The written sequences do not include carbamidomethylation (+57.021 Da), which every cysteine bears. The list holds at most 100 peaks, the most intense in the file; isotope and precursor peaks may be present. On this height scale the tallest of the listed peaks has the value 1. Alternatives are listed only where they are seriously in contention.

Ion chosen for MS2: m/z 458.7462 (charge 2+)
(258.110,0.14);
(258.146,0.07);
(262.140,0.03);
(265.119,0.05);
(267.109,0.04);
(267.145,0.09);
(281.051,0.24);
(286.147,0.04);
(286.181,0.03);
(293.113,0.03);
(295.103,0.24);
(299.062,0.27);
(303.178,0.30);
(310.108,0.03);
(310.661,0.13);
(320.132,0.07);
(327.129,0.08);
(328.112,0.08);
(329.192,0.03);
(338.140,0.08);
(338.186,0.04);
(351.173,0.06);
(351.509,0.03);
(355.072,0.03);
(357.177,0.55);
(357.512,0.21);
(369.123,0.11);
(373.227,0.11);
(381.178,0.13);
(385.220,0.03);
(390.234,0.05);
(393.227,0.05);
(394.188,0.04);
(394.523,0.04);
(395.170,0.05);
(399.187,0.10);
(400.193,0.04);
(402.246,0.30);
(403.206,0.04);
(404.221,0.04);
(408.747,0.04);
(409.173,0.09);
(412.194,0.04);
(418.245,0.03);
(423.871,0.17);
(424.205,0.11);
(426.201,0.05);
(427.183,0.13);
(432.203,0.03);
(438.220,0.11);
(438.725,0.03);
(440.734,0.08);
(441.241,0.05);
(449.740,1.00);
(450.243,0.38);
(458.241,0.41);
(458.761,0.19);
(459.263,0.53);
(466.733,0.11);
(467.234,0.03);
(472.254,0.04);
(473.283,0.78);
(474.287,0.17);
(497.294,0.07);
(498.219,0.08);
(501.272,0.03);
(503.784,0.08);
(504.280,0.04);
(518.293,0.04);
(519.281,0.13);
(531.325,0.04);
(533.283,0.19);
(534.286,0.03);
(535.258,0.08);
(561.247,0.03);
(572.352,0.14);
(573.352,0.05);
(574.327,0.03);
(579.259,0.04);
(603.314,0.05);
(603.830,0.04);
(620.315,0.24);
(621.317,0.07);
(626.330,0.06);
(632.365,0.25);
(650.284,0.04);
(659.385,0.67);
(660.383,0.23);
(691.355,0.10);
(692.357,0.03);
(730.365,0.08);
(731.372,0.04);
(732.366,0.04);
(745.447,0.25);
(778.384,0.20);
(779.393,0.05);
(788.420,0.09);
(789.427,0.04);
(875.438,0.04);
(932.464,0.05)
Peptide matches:
1. QESVAVAGR, probability 0.99
Chemical formula: C37H65N13O14
Calculated monoisotopic mass: 915.4774 Da
Share of listed intensity explained: 38%
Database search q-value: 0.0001
Protein: Inositol-3-phosphate synthase (HNV28_21005, A0A7Y4MSL3)
Protein positions: 235-243
Observed mass: 915.478 Da
Ion assignments: 258.110 (b2), 258.146 (internal SVA), 303.178 (y3), 327.129 (b3-H2O), 328.112 (b3-NH3), 385.220 (y4-NH3), 402.246 (y4), 426.201 (b4-H2O), 427.183 (b4-NH3), 449.740 (precursor-H2O²⁺), 450.243 (precursor-H2O²⁺ isotope), 473.283 (y5), 474.287 (y5 isotope), 498.219 (b5-NH3), 572.352 (y6), 573.352 (y6 isotope), 659.385 (y7), 660.383 (y7 isotope), 788.420 (y8), 789.427 (y8 isotope)
Probable co-eluting peptide: TAIIEKDK [z=2] - 262.140 (y2), 390.234 (y3), 519.281 (y4), 632.365 (y5), 745.447 (y6)

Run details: This one is from Myxococcus xanthus. Recorded for this sample: material: cells; treatment: biotin 100 µM and cephalexin 35 µg/ml; time: 4 h; medium: 1% CTT liquid medium; extract: streptavidin enrichment of biotinylated proteins, on-bead tryptic digest. Digested with trypsin. Recorded with HCD fragmentation (instrument: Orbitrap Exploris 480).